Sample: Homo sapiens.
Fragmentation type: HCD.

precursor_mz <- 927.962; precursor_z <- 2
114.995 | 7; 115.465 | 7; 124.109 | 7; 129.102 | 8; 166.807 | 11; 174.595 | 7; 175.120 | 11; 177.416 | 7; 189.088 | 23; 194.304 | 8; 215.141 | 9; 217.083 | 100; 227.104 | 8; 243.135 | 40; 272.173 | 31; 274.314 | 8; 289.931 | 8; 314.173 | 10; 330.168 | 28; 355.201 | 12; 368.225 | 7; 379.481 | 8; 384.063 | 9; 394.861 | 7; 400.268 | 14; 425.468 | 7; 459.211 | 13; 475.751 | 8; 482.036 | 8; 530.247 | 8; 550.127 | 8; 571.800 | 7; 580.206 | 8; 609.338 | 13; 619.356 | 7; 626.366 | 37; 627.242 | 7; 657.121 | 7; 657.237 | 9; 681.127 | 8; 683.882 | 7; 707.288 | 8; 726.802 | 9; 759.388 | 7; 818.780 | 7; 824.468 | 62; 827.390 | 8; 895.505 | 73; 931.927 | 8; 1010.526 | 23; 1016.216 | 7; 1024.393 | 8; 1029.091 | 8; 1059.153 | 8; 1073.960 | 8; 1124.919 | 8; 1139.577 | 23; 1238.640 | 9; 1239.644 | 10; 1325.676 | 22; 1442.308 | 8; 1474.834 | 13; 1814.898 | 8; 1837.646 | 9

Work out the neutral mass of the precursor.
Computed: 1853.909 Da. Method: (m/z − 1.00728) × 2.

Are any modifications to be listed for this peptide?
No, none to report.

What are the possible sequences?
* SEIEASVEDAPTPEKPR	firm

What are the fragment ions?
175.120 -> y1; 189.088 -> a2; 215.141 -> internal EI-CO; 217.083 -> b2; 227.104 -> internal PE; 243.135 -> internal EI; 272.173 -> y2; 314.173 -> internal IEA; 330.168 -> b3; 355.201 -> internal PEK; 400.268 -> y3; 459.211 -> b4; 530.247 -> b5; 609.338 -> y5-NH3; 626.366 -> y5; 824.468 -> y7; 827.390 -> b8-H2O; 895.505 -> y8; 1010.526 -> y9; 1139.577 -> y10; 1238.640 -> y11; 1239.644 -> y11 M+1; 1325.676 -> y12

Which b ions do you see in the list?
b2, b3, b4 and b5.

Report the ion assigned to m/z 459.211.
The peak at m/z 459.211 is assigned to b4, which represents the first 4 residues (SEIE), charge 1+.

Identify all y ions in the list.
y1, y2, y3, y5, y7, y8, y9, y10, y11 and y12.